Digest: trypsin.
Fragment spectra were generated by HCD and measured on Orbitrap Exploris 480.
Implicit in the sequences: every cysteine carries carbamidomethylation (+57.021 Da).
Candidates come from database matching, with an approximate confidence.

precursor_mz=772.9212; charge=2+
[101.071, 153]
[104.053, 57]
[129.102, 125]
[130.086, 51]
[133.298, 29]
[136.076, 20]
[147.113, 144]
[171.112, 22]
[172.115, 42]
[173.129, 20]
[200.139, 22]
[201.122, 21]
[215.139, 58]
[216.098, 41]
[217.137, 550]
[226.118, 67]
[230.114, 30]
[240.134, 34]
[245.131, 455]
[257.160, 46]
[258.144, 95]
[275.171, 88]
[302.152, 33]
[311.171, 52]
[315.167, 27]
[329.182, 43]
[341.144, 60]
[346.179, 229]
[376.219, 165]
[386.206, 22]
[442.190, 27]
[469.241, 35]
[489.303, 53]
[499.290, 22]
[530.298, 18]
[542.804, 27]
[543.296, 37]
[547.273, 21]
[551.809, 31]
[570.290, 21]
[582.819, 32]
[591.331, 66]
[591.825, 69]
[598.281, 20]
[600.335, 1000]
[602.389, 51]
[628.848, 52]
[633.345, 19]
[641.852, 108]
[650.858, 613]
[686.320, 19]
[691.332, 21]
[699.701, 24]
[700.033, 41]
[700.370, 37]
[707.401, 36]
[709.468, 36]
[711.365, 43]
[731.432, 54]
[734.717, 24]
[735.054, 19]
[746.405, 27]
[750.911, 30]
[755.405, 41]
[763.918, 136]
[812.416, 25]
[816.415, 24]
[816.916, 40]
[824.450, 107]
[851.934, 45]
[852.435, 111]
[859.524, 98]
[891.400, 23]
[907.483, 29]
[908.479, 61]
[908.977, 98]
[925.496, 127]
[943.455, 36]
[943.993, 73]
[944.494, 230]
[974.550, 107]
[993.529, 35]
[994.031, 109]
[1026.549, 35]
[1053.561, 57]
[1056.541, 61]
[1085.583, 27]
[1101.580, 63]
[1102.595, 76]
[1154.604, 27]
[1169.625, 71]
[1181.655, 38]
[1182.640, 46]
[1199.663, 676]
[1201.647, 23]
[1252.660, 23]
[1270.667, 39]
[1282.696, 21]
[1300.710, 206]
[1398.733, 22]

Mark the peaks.
147.113 [y1 +K] | 275.171 [y2 +Q] | 376.219 [y3 +T] | 489.303 [y4 +L] | 602.389 [y5 +L] | 731.432 [y6 +E] | 859.524 [y7 +K] | 974.550 [y8 +D] | 551.809 [y9²⁺ +Q] | 1199.663 [y10 +P] | 600.335 [y10²⁺] | 1300.710 [y11 +T] | 650.858 [y11²⁺] | 707.401 [y12²⁺ +I] | 245.131 [b2 +MI] | 346.179 [b3 +T] | 686.320 [b6 +PQD] | 943.455 [b8 +KE] | 1056.541 [b9 +L] | 1169.625 [b10 +L] | 1270.667 [b11 +T] | 1398.733 [b12 +Q] | 129.102 [y1-H2O] | 130.086 [y1-NH3] | 257.160 [y2-H2O] | 258.144 [y2-NH3] | 1085.583 [y9-NH3] | 542.804 [y9-H2O²⁺] | 543.296 [y9-NH3²⁺] | 1181.655 [y10-H2O] | 1182.640 [y10-NH3] | 591.331 [y10-H2O²⁺] | 591.825 [y10-NH3²⁺] | 1282.696 [y11-H2O] | 641.852 [y11-H2O²⁺] | 1252.660 [b11-H2O] | 217.137 [a2] | 763.918 [p-H2O²⁺] | 215.139 [int. IT] | 226.118 [int. PQ] | 230.114 [int. TQ] | 341.144 [int. PQD] | 442.190 [int. TPQD] | 469.241 [int. PQDK] | 598.281 [int. PQDKE] | 711.365 [int. PQDKEL] | 101.071 [Imm-Q] | 104.053 [Imm-M]

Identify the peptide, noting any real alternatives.
* MITPQDKELLTQK 99%
Probably mixed in: ISQVAIANAEKESQVAKAEAEK (3+), giving 201.122 [b2] | 329.182 [b3] | 499.290 [b5] | 547.273 [y5] | 746.405 [y7]